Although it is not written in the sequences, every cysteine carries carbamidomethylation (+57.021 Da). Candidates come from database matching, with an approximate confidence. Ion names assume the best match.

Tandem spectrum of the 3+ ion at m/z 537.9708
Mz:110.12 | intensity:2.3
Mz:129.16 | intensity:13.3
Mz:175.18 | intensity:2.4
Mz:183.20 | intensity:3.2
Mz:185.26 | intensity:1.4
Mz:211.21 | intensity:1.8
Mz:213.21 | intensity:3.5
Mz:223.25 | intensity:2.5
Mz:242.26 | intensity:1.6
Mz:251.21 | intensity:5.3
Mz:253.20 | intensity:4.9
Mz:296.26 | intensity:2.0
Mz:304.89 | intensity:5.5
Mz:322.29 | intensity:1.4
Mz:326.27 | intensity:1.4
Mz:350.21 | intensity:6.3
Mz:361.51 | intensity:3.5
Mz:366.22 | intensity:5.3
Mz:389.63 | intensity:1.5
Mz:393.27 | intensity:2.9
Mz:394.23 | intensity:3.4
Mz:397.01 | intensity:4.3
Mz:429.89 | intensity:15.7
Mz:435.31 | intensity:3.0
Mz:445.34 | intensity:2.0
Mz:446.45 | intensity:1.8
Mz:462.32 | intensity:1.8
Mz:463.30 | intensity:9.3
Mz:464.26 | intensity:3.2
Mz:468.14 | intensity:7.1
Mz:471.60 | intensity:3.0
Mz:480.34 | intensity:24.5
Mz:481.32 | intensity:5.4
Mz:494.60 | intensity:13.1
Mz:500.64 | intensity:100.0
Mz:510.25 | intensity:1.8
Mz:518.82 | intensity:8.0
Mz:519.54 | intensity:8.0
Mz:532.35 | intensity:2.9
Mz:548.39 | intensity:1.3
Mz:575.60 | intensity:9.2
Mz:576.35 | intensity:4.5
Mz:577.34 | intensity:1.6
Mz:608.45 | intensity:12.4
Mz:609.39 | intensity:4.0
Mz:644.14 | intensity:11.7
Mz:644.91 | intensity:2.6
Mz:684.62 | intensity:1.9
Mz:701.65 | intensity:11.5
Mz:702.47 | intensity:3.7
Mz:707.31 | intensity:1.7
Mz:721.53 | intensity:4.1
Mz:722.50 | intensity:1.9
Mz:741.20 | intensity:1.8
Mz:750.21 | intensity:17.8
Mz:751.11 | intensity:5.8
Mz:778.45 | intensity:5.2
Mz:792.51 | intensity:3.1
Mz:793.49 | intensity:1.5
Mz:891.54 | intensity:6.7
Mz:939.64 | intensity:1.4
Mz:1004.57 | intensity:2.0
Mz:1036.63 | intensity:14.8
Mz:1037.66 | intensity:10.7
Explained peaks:
* 1004.57 = b9
Candidate: IPDHLPFALKSAFR (tentative)

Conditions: Recorded for this sample: run type: standard. Fragmentation method: HCD. Material: synthetic peptides.